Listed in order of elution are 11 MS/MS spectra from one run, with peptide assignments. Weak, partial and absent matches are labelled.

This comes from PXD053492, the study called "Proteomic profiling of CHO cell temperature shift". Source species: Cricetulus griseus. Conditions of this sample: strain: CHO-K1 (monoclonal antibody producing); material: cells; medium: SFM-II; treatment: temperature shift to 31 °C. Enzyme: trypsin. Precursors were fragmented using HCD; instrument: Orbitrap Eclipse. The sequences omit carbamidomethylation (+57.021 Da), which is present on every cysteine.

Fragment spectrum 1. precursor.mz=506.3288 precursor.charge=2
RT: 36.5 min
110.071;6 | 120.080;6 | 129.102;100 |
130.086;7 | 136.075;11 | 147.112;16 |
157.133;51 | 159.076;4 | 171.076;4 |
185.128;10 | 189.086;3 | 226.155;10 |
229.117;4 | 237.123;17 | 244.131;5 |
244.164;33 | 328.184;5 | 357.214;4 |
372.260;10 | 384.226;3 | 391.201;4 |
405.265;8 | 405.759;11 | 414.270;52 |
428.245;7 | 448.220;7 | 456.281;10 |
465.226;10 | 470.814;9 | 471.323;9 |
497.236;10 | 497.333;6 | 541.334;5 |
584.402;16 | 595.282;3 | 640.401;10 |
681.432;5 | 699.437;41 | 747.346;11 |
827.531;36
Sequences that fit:
- AIKDLVKPK, probability 50%
- AIKDIVKPK, probability 50%
Leucine and isoleucine cannot be told apart here.
Observed mass: 1010.643 Da
Fragment annotation under the best match:
147.112,y1 +K
244.164,y2 +P
372.260,y3 +K
471.323,y4 +V
699.437,y6 +DL
827.531,y7 +K
414.270,y7++
470.814,y8++ +I
185.128,b2 +AI
428.245,b4 +KD
541.334,b5 +L
640.401,b6 +V
129.102,y1-H2O
130.086,y1-NH3
226.155,y2-H2O
681.432,y6-H2O
405.265,y7-H2O++
405.759,y7-NH3++
157.133,a2
229.117,DL internal
244.131,KD internal
328.184,DLV internal
357.214,IKD internal
456.281,KDLV internal

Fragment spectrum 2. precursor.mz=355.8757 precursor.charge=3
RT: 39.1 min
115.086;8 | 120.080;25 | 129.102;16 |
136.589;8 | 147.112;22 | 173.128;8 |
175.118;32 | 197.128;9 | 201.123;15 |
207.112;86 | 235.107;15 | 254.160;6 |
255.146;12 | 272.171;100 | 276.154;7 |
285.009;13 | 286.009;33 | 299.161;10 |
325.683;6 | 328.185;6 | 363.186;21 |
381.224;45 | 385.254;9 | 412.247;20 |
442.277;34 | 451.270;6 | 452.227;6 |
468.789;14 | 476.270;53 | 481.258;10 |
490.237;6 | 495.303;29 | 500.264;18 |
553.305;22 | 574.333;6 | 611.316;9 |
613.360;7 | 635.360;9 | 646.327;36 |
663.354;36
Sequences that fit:
- ELRPQGLPR, probability 99%
PTMs: none
Molecular formula: C46H80N16O13
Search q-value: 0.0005
Observed mass: 1064.605 Da
Fragment annotation:
175.118,y1 +R
272.171,y2 +P
136.589,y2++
385.254,y3 +L
442.277,y4 +G
412.247,y7++ +RPQ
468.789,y8++ +L
254.160,y2-H2O
255.146,y2-NH3
553.305,y5-NH3
325.683,y6-NH3++
381.224,b3-H2O
663.354,b6-H2O
495.303,LRPQ internal

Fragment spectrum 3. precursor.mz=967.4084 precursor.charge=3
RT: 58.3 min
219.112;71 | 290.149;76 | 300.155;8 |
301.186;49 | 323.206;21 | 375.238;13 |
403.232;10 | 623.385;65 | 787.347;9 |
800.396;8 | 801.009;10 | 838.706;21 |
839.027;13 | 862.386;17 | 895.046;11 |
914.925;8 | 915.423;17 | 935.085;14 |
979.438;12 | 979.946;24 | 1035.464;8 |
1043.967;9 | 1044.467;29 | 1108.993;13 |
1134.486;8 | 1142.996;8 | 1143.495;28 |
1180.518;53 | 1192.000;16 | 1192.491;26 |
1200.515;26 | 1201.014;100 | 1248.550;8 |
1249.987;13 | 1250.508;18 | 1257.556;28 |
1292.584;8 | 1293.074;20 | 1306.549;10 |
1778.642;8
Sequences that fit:
- FAALDS[+79.9663]EEEDDEETTEEKEPPKPGK, probability 85%
PTMs: phosphorylation on S6
Molecular formula: C119H183N28O54P
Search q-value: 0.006
Source protein: ATP-binding cassette sub-family F member 1 (Abcf1, A0A9J7J6T0)
Protein positions: 195-219
Observed mass: 2899.203 Da
Fragment annotation:
301.186,y3 +PGK
623.385,y6 +PPK
914.925,y16++
979.438,y17++ +E
1043.967,y18++ +E
219.112,b2 +FA
290.149,b3 +A
403.232,b4 +L
1035.464,y18-NH3++
1142.996,y20-H3PO4++
1200.515,y21-H3PO4++
1292.584,y23-H3PO4++
375.238,a4
300.155,ALD internal
323.206,PPK internal
915.423,y16++ isotope
979.946,y17++ isotope

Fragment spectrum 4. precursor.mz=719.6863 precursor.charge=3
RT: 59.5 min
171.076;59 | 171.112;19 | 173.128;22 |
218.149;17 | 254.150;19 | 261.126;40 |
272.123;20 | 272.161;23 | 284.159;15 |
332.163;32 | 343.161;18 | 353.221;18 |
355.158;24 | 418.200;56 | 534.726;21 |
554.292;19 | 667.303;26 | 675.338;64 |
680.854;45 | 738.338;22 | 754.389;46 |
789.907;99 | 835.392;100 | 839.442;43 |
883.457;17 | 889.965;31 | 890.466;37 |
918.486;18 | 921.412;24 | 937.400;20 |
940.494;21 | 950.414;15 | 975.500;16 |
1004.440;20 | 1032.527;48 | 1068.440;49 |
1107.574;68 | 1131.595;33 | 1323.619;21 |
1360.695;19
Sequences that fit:
- TCTTIAFTQVNSEDKGALAK at M+2, probability 90%
PTMs: only the fixed ones
Molecular formula: C91H151N25O33S
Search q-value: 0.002
Observed mass: 2156.037 Da (M+2 peak)
Fragment annotation:
218.149,y2 +AK
918.486,y9
1032.527,y10 +N
1131.595,y11 +V
1360.695,y13 +TQ
680.854,y13++
754.389,y14++ +F
789.907,y15++ +A

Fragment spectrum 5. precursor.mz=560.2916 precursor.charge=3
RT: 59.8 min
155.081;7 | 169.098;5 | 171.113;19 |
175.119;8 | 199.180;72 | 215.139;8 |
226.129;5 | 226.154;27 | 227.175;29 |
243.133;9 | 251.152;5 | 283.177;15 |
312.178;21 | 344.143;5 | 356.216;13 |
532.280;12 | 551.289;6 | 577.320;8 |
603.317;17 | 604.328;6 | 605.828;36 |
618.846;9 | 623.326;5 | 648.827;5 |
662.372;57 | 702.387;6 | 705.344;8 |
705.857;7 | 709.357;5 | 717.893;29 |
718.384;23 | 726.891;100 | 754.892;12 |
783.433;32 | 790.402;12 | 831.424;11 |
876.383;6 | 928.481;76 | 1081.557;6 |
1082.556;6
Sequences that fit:
- VAVNDVHLLQYN[+0.9840]HR, probability 65%
- VAVNDVHLLQ[+0.9840]YNHR, probability 20%
Positional isomers that this scan does not fully resolve.
Observed mass: 1677.853 Da
Fragment annotation under the best match:
175.119,y1 +R
312.178,y2 +H
1081.557,y8
705.344,y11++ +NDV
754.892,y12++ +V
790.402,y13++ +A
171.113,b2 +VA
1082.556,y8 isotope

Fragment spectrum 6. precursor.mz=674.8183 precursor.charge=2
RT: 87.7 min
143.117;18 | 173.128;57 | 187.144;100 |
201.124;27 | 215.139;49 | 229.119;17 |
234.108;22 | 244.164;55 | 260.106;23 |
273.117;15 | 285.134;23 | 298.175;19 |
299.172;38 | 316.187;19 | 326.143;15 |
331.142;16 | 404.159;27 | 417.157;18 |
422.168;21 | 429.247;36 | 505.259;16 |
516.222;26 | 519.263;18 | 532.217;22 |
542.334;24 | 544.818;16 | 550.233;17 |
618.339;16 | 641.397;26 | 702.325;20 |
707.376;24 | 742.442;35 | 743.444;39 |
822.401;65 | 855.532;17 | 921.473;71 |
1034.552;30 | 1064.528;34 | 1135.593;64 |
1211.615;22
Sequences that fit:
- AGQCVIGLQMGTN, probability 90%
PTMs: only the fixed ones
Molecular formula: C54H93N17O19S2
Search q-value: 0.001
Observed mass: 1347.622 Da
Cleavage: one end was not made by the enzyme
Fragment annotation:
234.108,y2 +TN
422.168,y4 +MG
550.233,y5 +Q
417.157,b4
516.222,b5 +V
273.117,y3-H2O
404.159,y4-H2O
532.217,y5-H2O
702.325,y7-H2O

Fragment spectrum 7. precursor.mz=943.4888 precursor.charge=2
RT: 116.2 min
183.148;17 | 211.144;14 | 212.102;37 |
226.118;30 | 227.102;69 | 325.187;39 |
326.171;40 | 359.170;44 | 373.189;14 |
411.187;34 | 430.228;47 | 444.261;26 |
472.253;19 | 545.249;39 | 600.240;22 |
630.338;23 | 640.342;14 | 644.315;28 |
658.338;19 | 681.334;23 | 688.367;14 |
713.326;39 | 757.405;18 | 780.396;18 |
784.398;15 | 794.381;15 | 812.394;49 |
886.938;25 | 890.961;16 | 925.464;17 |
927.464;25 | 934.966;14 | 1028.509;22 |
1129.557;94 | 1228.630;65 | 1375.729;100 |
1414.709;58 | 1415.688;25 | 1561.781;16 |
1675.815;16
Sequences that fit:
- IPNFWVTTFVNHPQVS, probability 90%
PTMs: none
Molecular formula: C90H128N22O23
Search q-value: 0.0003
Observed mass: 1884.963 Da
Cleavage: one end was not made by the enzyme
Fragment annotation:
430.228,y4
681.334,y6 +NH
780.396,y7 +V
927.464,y8 +F
1028.509,y9 +T
1129.557,y10 +T
1228.630,y11 +V
1414.709,y12 +W
1561.781,y13 +F
1675.815,y14 +N
886.938,y15++ +P
211.144,b2 +IP
325.187,b3 +N
472.253,b4 +F
658.338,b5 +W
757.405,b6 +V
890.961,b15++
183.148,a2
444.261,a4
630.338,a5
934.966,prec-NH3++
212.102,PN internal
226.118,PQ internal
359.170,PNF internal
545.249,PNFW internal
644.315,PNFWV internal

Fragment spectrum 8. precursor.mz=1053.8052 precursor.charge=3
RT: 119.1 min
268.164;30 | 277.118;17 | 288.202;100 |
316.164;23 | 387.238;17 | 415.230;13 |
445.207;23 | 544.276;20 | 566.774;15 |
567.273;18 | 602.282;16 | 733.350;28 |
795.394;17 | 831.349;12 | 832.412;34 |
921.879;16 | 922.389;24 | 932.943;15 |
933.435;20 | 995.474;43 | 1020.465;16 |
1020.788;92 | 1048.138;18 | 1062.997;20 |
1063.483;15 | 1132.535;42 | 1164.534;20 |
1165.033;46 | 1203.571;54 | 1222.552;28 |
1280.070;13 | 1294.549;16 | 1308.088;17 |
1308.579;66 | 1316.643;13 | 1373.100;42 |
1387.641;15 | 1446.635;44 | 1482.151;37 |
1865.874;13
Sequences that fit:
- VPAFEGDDGFCVFESN[+0.9840]AIAHYVSNEDLR, probability 90%
PTMs: deamidation on N16
Molecular formula: C139H199N35O48S
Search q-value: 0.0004
Observed mass: 3158.394 Da
Fragment annotation:
288.202,y2 +LR
733.350,y6
832.412,y7 +V
995.474,y8 +Y
1132.535,y9 +H
566.774,y9++
1203.571,y10 +A
602.282,y10++
1316.643,y11 +I
795.394,y14++ +SN[+0.9840]A
1865.874,y16 +FE
933.435,y16++
1062.997,y18++ +CV
1165.033,y20++ +GF
1222.552,y21++ +D
1280.070,y22++ +D
1308.579,y23++ +G
1373.100,y24++ +E
1446.635,y25++ +F
1482.151,y26++ +A
1020.788,y27+++ +P
268.164,b3 +VPA
415.230,b4 +F
544.276,b5 +E
831.349,b8 +GDD
1294.549,b12
387.238,a4
1048.138,prec-NH3+++
277.118,FE internal
316.164,PAF internal
445.207,PAFE internal
567.273,y9++ isotope

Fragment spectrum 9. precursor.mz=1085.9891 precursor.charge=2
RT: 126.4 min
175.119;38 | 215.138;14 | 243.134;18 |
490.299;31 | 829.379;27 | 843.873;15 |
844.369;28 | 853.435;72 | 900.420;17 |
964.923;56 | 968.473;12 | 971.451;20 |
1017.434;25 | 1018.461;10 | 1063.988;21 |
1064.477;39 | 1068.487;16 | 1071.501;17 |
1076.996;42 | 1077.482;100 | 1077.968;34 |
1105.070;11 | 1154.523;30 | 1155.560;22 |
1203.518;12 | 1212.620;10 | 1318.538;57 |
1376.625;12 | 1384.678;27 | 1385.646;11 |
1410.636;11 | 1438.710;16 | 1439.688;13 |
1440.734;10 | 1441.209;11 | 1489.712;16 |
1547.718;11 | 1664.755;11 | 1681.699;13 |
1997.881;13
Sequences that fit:
- IEIESFFEGEDFSETLTR with a sodium ion in place of a proton (+21.982 Da); the site is not settled, probability 40%
Observed mass: 2169.964 Da
Fragment annotation:
175.119,y1 +R
490.299,y4 +TLT
853.435,y7 +FSE
968.473,y8 +D
1154.523,y10 +GE
1664.755,y14
964.923,y16++ +IE[+21.9819]
243.134,b2 +IE
1017.434,b8
1203.518,b10 +GE
1318.538,b11 +D
1681.699,b14 +FSE
215.138,a2
1076.996,prec-H2O++
1077.482,prec-NH3++

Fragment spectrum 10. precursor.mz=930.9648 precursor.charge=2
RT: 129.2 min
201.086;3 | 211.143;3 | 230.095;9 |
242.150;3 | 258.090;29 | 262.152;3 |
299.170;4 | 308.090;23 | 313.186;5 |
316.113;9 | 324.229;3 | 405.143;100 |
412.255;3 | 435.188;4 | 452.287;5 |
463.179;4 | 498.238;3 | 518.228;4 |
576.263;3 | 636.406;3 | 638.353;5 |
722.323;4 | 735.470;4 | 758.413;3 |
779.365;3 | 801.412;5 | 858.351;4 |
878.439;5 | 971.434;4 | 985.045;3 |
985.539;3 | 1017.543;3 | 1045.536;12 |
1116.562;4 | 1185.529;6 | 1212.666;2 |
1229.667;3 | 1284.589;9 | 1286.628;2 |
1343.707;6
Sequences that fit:
- AIGAVPLIQGEYMIPCE, probability 99%
PTMs: only the fixed ones
Molecular formula: C83H133N19O25S2
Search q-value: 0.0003
Source protein: Cathepsin D (Ctsd, G3I4W7)
Protein positions: 310-326
Observed mass: 1859.915 Da
Cleavage: one end was not made by the enzyme
Fragment annotation:
308.090,y2 +CE
405.143,y3 +P
518.228,y4 +I
242.150,b3 +AIG
313.186,b4 +A
412.255,b5 +V
735.470,b8 +PLI
1212.666,b12
1343.707,b13 +M
211.143,PL internal
230.095,PC-CO internal
258.090,PC internal
299.170,IQG internal
324.229,PLI internal
452.287,PLIQ internal
638.353,PLIQGE internal

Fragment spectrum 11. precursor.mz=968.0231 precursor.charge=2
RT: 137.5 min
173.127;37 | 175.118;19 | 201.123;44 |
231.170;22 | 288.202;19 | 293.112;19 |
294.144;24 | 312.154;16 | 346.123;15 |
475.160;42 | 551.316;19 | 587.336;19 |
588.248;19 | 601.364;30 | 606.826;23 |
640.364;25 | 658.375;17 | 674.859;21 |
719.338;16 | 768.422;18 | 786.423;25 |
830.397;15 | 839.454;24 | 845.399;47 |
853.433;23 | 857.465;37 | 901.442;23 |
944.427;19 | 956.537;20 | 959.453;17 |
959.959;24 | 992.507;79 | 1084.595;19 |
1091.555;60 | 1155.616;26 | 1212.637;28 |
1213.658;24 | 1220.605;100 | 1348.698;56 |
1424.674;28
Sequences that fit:
- TGLTTLAQAVQAGYEVTVL, probability 99%
PTMs: none
Molecular formula: C86H143N21O29
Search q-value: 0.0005
Source protein: Flavin reductase (NADPH) (Blvrb, A0A9J7JXS9)
Protein positions: 15-33
Observed mass: 1934.032 Da
Cleavage: one end was not made by the enzyme
Fragment annotation:
231.170,y2 +VL
1348.698,y13
587.336,b6
658.375,b7 +A
786.423,b8 +Q
857.465,b9 +A
956.537,b10 +V
1084.595,b11 +Q
1155.616,b12 +A
1212.637,b13 +G
640.364,b7-H2O
768.422,b8-H2O
839.454,b9-H2O